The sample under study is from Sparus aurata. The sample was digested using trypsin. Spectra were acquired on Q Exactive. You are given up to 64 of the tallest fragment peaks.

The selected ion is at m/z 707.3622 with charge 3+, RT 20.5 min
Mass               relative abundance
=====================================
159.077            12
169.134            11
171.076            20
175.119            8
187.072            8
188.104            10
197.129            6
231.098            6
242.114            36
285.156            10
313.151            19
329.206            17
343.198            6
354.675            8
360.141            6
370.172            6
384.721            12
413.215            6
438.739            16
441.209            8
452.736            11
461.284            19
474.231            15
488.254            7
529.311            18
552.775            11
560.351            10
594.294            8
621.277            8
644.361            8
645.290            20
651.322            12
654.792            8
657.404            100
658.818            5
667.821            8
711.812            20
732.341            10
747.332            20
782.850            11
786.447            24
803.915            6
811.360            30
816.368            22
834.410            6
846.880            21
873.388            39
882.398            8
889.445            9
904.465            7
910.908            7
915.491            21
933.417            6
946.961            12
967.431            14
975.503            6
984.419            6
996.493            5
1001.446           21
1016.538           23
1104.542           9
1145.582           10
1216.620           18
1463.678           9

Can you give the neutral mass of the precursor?
2119.065 Da. Working: subtract the proton mass 1.00728 from the m/z, then multiply by 3.

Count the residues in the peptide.
Number of residues: 20.

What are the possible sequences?
KVN[Deamidated]GNHGPVAETEEPVTGRK (prob. 0.99)

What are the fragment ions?
mz,ion
657.404,y6
786.447,y7
1016.538,y9
915.491,y8
461.284,y4
1216.620,y11
329.206,y6(2+)
159.077,int TG
651.322,b6
384.721,y7-H2O(2+)
946.961,y18(2+)
552.775,b11(2+)
169.134,int PV-CO
452.736,b9(2+)
560.351,y5
732.341,b14(2+)
1145.582,y10
1104.542,b11
889.445,y17(2+)
1463.678,b14
354.675,b7(2+)
667.821,b13(2+)
594.294,b12-H2O(2+)
488.254,b10(2+)
904.465,b9
343.198,b3
231.098,int ET
975.503,b10
360.141,int ETE
197.129,int PV
803.915,y15(2+)
996.493,y19(2+)
658.818,b13-H2O(2+)

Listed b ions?
b3, b6, b7, b9, b10, b11, b13 and b14.